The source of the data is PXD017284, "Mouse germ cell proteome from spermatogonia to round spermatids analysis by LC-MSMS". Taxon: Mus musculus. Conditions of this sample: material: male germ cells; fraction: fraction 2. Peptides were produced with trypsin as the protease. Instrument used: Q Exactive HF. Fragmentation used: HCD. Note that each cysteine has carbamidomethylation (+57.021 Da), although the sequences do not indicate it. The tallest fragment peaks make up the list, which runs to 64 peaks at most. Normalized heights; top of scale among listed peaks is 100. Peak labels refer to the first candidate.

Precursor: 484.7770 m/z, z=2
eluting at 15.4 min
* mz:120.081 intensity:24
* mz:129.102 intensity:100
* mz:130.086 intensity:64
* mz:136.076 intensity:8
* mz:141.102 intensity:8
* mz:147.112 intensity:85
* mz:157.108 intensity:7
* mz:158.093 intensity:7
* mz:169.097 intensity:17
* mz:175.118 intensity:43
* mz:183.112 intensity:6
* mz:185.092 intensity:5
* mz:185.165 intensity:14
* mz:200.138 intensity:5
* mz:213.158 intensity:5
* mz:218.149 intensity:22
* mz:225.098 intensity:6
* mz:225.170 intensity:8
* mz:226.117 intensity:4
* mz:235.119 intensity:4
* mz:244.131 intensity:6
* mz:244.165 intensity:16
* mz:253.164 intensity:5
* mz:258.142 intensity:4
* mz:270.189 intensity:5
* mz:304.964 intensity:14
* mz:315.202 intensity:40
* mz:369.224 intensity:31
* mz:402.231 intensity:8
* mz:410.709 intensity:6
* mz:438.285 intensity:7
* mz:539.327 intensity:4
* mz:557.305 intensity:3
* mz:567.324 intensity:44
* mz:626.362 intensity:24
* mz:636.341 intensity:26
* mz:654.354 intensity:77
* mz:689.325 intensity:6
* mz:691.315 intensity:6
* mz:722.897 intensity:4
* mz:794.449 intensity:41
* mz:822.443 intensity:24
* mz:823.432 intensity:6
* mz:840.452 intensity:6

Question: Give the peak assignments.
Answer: 147.112 -> y1, 218.149 -> y2, 315.202 -> y3, 402.231 -> y4, 270.189 -> b2, 438.285 -> b4, 567.324 -> b5, 654.354 -> b6, 822.443 -> b8, 129.102 -> y1-18, 130.086 -> y1-17, 200.138 -> y2-18, 253.164 -> b2-17, 636.341 -> b6-18, 539.327 -> a5, 626.362 -> a6, 794.449 -> a8, 141.102 -> PA-28 internal, 169.097 -> PA internal, 185.092 -> SP internal

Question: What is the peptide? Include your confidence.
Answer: RLPAESPAK (confident)